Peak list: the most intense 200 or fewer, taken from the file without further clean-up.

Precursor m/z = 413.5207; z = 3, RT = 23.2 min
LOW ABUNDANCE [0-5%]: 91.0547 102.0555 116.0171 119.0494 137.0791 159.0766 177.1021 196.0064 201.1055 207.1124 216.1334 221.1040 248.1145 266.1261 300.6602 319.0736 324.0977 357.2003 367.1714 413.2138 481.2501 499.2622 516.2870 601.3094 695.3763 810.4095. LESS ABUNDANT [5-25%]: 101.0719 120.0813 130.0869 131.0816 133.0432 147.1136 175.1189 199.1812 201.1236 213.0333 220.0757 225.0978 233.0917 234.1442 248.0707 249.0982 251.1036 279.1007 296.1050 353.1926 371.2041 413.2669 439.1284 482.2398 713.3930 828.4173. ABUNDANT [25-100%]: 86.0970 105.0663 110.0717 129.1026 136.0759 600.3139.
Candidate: SC(+57.02)YDLTQHSK
Certainty: 0.99
Next best: none close
Molecular formula: C51H79N15O19S | Error: +0.4 ppm | Matched intensity: 63% | Backbone bonds with an ion: 8 of 9 | Species: Dreissena polymorpha | Residues whose order the peaks leave open: S1-C2
Explained peaks: 86.0970 [imm(L/I)]; 101.0719 [imm(Q)]; 110.0717 [imm(H)]; 129.1026 [y1-H2O]; 130.0869 [y1-NH3]; 133.0432 [imm(C(cam))]; 136.0759 [imm(Y)]; 137.0791 [imm(Y) 13C]; 147.1136 [y1]; 177.1021 [y3-H2O^2+]; 216.1334 [y2-H2O]; 220.0757 [a2]; 225.0978 [internal HS]; 234.1442 [y2]; 248.0707 [b2]; 266.1261 [internal QH]; 300.6602 [y5^2+]; 353.1926 [y3-H2O]; 357.2003 [y6^2+]; 367.1714 [internal TQH]; 371.2041 [y3]; 439.1284 [internal C(+57.02)YD]; 481.2501 [y4-H2O]; 482.2398 [y4-NH3]; 499.2622 [y4]; 600.3139 [y5]; 695.3763 [y6-H2O]; 713.3930 [y6]; 810.4095 [y7-H2O]; 828.4173 [y7]

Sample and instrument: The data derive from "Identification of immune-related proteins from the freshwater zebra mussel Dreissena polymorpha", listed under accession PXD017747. Taxon: Dreissena polymorpha. Protein cleavage by trypsin. The instrument was Q Exactive HF.